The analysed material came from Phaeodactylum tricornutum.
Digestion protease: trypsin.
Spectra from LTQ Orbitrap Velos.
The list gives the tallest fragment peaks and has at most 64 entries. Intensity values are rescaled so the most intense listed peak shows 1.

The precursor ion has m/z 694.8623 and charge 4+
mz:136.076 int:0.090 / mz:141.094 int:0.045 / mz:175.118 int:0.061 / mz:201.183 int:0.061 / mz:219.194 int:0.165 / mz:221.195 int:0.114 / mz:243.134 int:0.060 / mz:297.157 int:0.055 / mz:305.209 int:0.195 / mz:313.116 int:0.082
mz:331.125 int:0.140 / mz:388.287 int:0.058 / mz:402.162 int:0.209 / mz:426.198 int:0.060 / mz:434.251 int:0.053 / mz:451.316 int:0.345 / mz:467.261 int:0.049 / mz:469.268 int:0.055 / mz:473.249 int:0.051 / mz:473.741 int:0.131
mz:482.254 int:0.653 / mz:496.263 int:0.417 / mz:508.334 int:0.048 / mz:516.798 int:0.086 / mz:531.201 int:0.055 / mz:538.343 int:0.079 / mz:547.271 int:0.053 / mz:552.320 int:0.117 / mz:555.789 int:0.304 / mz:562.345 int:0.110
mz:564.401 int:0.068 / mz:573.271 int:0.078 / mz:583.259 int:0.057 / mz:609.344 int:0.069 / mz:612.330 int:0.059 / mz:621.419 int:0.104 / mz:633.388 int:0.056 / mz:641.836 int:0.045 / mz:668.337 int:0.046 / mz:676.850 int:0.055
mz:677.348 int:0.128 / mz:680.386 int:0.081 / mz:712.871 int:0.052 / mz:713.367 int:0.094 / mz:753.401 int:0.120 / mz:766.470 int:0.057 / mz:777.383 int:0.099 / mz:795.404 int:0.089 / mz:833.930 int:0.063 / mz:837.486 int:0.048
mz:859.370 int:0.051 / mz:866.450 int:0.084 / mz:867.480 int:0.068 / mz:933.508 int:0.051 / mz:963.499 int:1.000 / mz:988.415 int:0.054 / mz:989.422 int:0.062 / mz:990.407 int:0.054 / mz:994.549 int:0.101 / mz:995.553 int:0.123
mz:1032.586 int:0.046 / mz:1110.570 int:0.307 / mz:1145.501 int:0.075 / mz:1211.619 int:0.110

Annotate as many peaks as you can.
175.118 (y1), 243.134 (int LE), 305.209 (intact tag), 313.116 (b3-18), 331.125 (b3), 402.162 (b4), 473.249 (b6-18^2), 473.741 (b6-17^2), 482.254 (b6^2), 496.263 (y4), 531.201 (b5), 547.271 (b7-17^2), 555.789 (b7^2), 562.345 (int EK[iTRAQ8plex]), 609.344 (y5), 612.330 (b8^2), 633.388 (int AEK[iTRAQ8plex]), 641.836 (y12^2), 668.337 (b9-17^2), 676.850 (b9^2), 677.348 (y13^2), 680.386 (y6), 712.871 (y14^2), 777.383 (y15^2), 795.404 (y7), 833.930 (b13^2), 866.450 (y8), 963.499 (b6), 1110.570 (b7), 1211.619 (y11)

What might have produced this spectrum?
{"[Acetyl]-SSNAEK[iTRAQ8plex]FLEAAATFPADALPSHR": "99%"}

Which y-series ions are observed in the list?
y1, y4, y5, y6, y7, y8, y11, y12, y13, y14 and y15.